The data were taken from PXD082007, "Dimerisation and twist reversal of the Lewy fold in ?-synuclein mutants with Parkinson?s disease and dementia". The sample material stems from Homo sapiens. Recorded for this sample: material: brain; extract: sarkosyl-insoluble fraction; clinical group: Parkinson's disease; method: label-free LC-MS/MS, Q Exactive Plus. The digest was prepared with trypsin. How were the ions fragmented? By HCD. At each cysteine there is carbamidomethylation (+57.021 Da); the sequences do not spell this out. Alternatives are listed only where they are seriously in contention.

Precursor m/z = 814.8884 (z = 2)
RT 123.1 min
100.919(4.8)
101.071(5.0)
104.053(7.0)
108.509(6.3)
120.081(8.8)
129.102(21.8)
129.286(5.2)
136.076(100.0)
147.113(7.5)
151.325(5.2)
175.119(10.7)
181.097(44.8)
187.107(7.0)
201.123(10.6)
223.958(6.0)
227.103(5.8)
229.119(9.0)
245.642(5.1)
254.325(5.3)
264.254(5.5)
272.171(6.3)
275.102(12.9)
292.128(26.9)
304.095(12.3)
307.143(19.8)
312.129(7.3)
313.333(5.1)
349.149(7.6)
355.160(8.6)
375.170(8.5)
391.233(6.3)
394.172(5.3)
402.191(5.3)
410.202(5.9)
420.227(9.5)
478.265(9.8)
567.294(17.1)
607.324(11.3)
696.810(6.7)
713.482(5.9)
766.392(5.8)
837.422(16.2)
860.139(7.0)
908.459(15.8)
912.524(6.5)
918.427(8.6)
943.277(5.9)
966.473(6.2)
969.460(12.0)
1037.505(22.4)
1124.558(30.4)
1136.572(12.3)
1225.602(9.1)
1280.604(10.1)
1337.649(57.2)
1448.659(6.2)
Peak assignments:
  147.113 y1
  307.143 y2
  420.227 y3
  567.294 y4
  766.392 y6
  837.422 y7
  908.459 y8
  1037.505 y9
  1136.572 y10
  1337.649 y13
  292.128 b2
  349.149 b3
  129.102 y1-H2O
  275.102 b2-NH3
  187.107 internal SV
  201.123 internal VE-CO
  229.119 internal VE
  101.071 immonium Q
  120.081 immonium F
  136.076 immonium Y
Candidates:
* YQGGSVEAAQAFLCK, probability 99%
Modifications: only the fixed ones | Theoretical neutral mass: 1627.7664 Da | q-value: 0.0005 | Protein: D-glutamate cyclase, mitochondrial (DGLUCY, Q7Z3D6) | Species: Homo sapiens | Measured neutral mass: 1627.762 Da